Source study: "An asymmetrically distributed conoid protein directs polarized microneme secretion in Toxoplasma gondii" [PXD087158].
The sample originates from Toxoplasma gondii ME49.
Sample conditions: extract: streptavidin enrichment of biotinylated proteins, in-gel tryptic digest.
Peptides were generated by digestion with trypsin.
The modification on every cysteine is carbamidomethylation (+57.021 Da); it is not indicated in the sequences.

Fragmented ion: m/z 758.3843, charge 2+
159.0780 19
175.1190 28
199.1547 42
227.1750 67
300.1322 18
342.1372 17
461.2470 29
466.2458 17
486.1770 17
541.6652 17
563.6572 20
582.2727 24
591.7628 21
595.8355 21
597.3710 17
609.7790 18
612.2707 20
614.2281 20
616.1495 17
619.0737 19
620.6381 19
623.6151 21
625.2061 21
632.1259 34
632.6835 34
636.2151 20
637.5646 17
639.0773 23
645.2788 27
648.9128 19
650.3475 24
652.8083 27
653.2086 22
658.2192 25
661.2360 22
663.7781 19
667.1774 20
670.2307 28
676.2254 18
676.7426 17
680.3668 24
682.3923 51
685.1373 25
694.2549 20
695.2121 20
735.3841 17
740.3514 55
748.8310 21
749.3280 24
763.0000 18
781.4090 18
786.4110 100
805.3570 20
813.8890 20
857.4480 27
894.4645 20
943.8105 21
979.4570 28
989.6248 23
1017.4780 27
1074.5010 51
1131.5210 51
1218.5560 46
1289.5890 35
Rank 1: LLASGGCAPLDSAQR
Reliability: high
Modifications: only the fixed ones
Elemental formula: C62H106N20O22S
Monoisotopic mass: 1514.7511 Da
Intensity explained: 28%
Bond coverage: 9 of 14
Taxon: Toxoplasma gondii
Order taken from the database: P9-D11, S12-Q14
Peaks accounted for:
y1	175.1190
b2	227.1750
y4	461.2470
y12(2+)	609.7790
y7	786.4110
y8	857.4480
y9	1017.4780
y10	1074.5010
y11	1131.5210
y12	1218.5560
y13	1289.5890